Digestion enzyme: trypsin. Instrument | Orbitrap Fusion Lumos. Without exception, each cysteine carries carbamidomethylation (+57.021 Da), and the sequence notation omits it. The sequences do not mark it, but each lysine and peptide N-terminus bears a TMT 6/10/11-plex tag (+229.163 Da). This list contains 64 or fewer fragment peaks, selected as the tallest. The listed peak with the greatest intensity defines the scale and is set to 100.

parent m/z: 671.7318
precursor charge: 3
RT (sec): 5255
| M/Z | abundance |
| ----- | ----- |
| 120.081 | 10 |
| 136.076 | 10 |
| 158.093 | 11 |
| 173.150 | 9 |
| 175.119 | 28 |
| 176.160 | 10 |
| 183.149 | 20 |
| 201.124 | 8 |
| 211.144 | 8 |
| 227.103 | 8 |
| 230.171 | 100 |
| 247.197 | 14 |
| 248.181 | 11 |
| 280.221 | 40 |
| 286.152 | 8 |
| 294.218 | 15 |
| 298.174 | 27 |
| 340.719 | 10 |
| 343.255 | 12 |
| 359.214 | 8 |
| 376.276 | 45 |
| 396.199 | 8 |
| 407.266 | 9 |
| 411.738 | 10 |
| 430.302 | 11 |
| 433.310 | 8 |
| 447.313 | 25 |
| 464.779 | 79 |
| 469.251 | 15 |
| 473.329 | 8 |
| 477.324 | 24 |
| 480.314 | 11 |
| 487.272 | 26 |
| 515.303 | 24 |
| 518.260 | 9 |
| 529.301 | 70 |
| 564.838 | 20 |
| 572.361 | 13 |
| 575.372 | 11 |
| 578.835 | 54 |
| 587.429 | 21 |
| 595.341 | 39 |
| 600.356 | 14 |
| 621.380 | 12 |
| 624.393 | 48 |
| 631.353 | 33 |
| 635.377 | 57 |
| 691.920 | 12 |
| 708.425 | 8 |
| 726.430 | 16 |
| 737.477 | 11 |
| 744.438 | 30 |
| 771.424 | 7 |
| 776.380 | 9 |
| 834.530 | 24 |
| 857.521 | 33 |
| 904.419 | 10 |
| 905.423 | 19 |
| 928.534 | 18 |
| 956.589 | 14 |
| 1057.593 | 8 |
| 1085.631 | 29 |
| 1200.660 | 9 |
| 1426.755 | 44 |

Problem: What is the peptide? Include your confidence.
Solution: KPEDEVLISIQQR
P(correct): 99%

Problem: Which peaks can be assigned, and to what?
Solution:
whole tag 230.171
b4++ 464.779
b5++ 529.301
b7++ 635.377
b6++ 578.835
y12 1426.755
y7 857.521
y5 631.353
y6 744.438
y9 1085.631
y1 175.119
b1 587.429
y6-H2O 726.430
b1++ 294.218
y8 956.589
b8++ 691.920
y1-NH3 158.093
y10 1200.660
b3++ 407.266
y2-NH3 286.152
int. PE 227.103
b5 1057.593
int. IS 201.124

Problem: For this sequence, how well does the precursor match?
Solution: Referenced to the computed m/z of 671.7297, the error is +3.2 ppm.

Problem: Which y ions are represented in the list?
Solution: y1, y5, y6, y7, y8, y9, y10 and y12.